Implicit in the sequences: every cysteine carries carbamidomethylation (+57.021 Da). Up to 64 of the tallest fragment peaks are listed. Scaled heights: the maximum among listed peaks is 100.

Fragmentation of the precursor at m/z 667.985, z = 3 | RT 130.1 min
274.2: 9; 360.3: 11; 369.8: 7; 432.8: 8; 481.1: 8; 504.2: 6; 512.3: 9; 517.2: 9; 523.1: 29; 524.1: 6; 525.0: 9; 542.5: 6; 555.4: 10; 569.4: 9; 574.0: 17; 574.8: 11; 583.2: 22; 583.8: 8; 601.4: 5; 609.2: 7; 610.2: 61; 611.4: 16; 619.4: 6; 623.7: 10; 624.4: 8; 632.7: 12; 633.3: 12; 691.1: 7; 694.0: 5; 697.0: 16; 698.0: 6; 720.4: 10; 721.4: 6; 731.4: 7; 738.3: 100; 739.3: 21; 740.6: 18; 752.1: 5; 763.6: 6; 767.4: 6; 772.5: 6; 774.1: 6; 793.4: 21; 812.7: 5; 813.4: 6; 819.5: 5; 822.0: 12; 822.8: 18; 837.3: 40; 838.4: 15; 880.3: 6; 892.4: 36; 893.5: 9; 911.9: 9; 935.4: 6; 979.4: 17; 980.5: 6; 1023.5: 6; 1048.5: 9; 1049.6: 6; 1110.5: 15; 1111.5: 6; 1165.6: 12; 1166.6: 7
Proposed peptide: EGGK[Label:2H(4)]DACAGDSGGPMVTLNR[Label:13C(6)]
Confidence in the match: speculative, 35%
Other possibilities: nothing close
Observed mass: 2000.933 Da
Peak identities: b12^2+ at 555.4, b13-H2O^2+ at 574.8, b13^2+ at 583.8, b16-H2O^2+ at 738.3, b8 at 793.4, y7-NH3 at 819.5

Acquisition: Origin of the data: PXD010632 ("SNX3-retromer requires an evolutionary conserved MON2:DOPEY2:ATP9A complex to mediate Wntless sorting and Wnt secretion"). Sample organism: Homo sapiens. The study identifies interaction partners of the retromer-associated sorting nexin SNX3 in human cells to understand how SNX3-retromer sorts the Wnt chaperone Wntless. GFP, GFP-SNX3 and GFP-SNX12 expressing RPE-1 cells were SILAC-labelled, immunoisolated with GFP traps, pooled and analysed together in one multiplexed LC-MS/MS dataset. Conditions of this sample: strain: RPE-1; material: cell lysate; extract: GFP nanotrap immunoprecipitation; silac channels: GFP (light), GFP-SNX3 (medium), GFP-SNX12 (heavy). The peptides come from proteins digested with trypsin. Measured on LTQ Orbitrap Velos (CID). Fragments were measured at unit resolution, so match them within 0.5 m/z.